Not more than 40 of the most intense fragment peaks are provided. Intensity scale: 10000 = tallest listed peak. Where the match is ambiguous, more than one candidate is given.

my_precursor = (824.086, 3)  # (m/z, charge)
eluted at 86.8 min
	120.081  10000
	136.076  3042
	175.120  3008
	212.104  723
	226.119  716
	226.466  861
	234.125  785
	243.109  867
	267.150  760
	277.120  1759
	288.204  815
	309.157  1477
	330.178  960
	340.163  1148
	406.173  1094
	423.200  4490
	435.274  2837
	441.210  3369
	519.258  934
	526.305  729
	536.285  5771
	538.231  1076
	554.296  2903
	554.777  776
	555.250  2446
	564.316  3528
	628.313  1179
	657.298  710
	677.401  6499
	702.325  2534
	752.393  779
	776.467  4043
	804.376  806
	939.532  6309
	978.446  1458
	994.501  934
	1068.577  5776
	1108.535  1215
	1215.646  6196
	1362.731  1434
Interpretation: NPQTIPTGGQNFFEYVLEFIR [high, 99%]
PTMs: none
Elemental formula: C115H168N28O33
Intensity explained: 80%
Cleavages seen: 16 of 20
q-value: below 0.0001
Neutral mass: 2469.236 Da
Order not shown by the fragments: N1-P2, P6-T7, G8-Q10
Peaks accounted for: 175.120 y1, 288.204 y2, 435.274 y3, 564.316 y4, 677.401 y5, 776.467 y6, 939.532 y7, 1068.577 y8, 1215.646 y9, 212.104 b2, 340.163 b3, 441.210 b4, 554.296 b5, 752.393 b7, 994.501 b10, 1108.535 b11, 423.200 b4-H2O, 536.285 b5-H2O, 226.119 int. PQ, 243.109 int. QN, 277.120 int. FE, 538.231 int. NFFE, 120.081 imm F, 136.076 imm Y

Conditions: Proteins were proteolysed with trypsin. Dissociation method: HCD.